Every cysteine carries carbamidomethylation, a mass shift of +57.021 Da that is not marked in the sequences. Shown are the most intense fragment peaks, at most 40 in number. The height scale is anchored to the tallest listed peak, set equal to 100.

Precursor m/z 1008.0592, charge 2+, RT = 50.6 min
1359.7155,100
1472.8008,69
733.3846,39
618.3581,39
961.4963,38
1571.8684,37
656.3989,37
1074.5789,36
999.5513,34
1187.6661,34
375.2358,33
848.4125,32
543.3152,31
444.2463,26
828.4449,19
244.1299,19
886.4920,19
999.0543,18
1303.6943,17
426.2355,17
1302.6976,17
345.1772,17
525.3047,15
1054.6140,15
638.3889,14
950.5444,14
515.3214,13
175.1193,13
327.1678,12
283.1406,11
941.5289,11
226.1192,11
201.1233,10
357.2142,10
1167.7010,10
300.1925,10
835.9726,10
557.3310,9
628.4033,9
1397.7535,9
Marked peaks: y1 +R (175.12), y3 +TV (375.24), y5 +KD (618.36), y6 +D (733.38), y7 +D (848.41), y8 +I (961.50), y9 +L (1074.58), y10 +L (1187.67), y11 +D (1302.70), y12 +G (1359.72), y13 +L (1472.80), y14 +V (1571.87), y15²⁺ +V (835.97), y16²⁺ +T (886.49), y17²⁺ +K (950.54), b2 +DK (244.13), b3 +T (345.18), b4 +V (444.25), b5 +V (543.32), b6 +L (656.40), b8 +GD (828.44), b9 +L (941.53), b10 +L (1054.61), b11 +I (1167.70), b13 +DD (1397.75), b2-H2O (226.12), b3-H2O (327.17), b4-H2O (426.24), b5-H2O (525.30), b6-H2O (638.39), a5 (515.32), a6 (628.40), precursor-H2O²⁺ (999.05), precursor-NH3²⁺ (999.55), internal TV (201.12), internal TVV (300.19), y11 iso1 (1303.69)
Peptide call: DKTVVLGDLLIDDKDTVR
Certainty: 99%
Chemical formula: C87H151N23O31 | Calculated monoisotopic mass: 2014.0946 Da | Mass error: +4.6 ppm | Bonds covered: 15 of 17 | Source protein: 5'(3')-deoxyribonucleotidase, cytosolic type (NT5C, Q8TCD5) | Position in protein: 133-150 | Species: Homo sapiens | Residues the ladder does not order: K14-D15, T16-V17

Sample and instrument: The sample was prepared from Homo sapiens. Protein cleavage by trypsin. How were the ions fragmented? By HCD.